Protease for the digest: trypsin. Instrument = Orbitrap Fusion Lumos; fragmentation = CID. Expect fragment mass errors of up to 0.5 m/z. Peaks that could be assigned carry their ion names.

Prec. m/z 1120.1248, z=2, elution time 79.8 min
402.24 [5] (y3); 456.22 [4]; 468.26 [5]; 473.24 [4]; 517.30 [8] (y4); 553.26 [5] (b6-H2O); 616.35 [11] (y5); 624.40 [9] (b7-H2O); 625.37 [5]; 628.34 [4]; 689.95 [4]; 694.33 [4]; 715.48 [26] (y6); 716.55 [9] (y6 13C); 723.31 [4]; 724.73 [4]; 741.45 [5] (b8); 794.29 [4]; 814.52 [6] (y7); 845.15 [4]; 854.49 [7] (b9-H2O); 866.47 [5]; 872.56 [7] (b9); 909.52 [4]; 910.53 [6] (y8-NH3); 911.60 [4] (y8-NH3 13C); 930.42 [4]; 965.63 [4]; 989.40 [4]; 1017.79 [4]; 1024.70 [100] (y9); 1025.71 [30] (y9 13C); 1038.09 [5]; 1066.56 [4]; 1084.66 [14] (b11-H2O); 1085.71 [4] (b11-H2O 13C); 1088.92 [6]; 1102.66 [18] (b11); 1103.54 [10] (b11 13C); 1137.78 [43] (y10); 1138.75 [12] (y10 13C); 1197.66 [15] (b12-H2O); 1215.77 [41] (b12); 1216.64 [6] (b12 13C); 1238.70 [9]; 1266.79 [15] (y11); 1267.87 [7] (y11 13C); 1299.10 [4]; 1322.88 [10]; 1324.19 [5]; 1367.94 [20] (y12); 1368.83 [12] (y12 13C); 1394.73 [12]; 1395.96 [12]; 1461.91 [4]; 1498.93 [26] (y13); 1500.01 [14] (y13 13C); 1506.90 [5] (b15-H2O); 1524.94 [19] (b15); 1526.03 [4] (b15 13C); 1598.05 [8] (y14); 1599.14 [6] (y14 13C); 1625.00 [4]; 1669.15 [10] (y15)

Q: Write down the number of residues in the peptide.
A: Residues: 21.

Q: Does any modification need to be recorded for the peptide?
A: Modifications to report: none.

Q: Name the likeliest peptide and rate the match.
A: SEAIGLAVMTELPLVVVDVQR (0.99)